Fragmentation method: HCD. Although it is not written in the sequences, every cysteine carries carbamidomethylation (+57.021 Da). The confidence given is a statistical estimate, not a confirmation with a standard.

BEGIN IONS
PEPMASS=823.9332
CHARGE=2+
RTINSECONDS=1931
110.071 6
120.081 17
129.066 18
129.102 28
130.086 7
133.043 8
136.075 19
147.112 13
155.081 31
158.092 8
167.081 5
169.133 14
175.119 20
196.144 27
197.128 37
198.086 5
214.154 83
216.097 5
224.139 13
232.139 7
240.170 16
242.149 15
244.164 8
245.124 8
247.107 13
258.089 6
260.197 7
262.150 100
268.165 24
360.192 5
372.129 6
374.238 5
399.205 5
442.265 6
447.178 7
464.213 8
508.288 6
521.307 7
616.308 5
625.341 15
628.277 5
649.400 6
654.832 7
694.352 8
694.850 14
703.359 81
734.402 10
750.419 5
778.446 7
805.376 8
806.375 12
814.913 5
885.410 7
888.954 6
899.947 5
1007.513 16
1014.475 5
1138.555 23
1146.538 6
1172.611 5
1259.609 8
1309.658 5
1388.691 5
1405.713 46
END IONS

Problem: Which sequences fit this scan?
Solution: QIPGIMNDEKFNLK
Probability correct: 0.99

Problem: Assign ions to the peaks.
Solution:
120.081 → imm(F)
129.102 → y1-H2O
130.086 → y1-NH3
147.112 → y1
155.081 → PG internal
214.154 → a2
224.139 → b2-H2O
242.149 → b2
260.197 → y2
268.165 → IPG internal
374.238 → y3
399.205 → PGIM internal
521.307 → y4
628.277 → PGIMND internal
649.400 → y5
654.832 → y11^2
694.352 → y12-H2O^2
694.850 → y12-NH3^2
703.359 → y12^2
778.446 → y6
1007.513 → y8
1138.555 → y9
1388.691 → y12-NH3
1405.713 → y12

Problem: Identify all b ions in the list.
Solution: b2.